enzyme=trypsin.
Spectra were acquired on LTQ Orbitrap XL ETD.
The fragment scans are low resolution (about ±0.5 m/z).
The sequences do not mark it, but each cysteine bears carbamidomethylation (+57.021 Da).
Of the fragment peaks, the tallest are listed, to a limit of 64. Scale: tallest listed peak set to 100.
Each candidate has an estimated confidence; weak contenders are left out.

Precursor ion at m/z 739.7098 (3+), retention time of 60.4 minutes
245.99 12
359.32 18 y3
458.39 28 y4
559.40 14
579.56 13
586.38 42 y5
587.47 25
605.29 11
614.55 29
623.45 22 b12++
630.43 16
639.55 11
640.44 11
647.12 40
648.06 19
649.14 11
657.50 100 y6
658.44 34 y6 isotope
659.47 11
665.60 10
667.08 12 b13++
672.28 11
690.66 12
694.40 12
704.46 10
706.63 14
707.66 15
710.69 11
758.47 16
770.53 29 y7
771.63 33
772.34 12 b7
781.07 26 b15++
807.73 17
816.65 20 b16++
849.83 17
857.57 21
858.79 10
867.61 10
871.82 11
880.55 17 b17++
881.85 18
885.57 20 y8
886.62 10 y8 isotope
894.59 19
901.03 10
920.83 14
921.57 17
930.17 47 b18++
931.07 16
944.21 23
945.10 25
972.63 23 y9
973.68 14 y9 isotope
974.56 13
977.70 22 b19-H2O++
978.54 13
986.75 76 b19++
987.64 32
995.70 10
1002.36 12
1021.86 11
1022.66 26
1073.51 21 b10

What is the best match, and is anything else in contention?
- ADSFLTHDSVTASDIAQVIAR - secure, 99%

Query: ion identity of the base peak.
Assignment for m/z 657.50: y6, i.e. the last 6 residues (AQVIAR), charge 1+.

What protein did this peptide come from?
ATP-dependent Clp protease subunit (TCDM_09350, V5AQ73), residues 409 to 429.

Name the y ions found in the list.
y3, y4, y5, y6, y7, y8 and y9.